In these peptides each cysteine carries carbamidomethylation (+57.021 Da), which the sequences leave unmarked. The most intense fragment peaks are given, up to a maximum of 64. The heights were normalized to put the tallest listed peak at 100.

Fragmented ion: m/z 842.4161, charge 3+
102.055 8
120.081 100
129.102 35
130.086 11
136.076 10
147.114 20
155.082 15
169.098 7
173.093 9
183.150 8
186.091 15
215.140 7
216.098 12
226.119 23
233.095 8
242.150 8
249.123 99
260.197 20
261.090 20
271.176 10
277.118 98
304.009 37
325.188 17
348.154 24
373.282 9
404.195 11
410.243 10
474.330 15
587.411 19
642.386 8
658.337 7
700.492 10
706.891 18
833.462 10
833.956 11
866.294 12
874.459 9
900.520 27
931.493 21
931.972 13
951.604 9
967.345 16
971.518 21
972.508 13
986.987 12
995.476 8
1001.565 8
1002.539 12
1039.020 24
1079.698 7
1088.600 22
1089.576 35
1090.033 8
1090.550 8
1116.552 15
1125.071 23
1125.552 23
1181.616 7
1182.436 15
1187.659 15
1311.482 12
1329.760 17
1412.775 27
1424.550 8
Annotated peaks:
147.114 y1
260.197 y2
373.282 y3
474.330 y4
587.411 y5
700.492 y6
951.604 y8
1079.698 y9
874.459 y14 2+
931.493 y15 2+
1039.020 y17 2+
1125.071 y19 2+
277.118 b2
348.154 b3
129.102 y1-H2O
130.086 y1-NH3
986.987 y16-NH3 2+
1116.552 y19-NH3 2+
249.123 a2
155.082 int AT-H2O
173.093 int AT
215.140 int LT
216.098 int SQ
102.055 imm. E
120.081 imm. F
136.076 imm. Y
Ranking:
  FEATSQNECESYKNHLLTLLK [almost certain, 99%]
PTMs: only the fixed ones | Calculated mass: 2524.2268 Da | Share of listed intensity explained: 54% | Backbone bonds with an ion: 13 of 20 | Precursor neutral mass: 2524.226 Da | Order not shown by the fragments: F1-E2, S5-Q6, E8-Y12, N14-H15

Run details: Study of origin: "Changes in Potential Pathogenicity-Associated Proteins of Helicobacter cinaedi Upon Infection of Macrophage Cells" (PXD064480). Source species: Helicobacter cinaedi CCUG 18818 = ATCC BAA-847. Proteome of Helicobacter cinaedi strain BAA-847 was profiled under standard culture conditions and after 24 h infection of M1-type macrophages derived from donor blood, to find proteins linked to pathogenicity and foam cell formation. Recorded for this sample: strain: ATCC BAA-847. Cleaved with trypsin. Analysis was carried out on Q Exactive HF.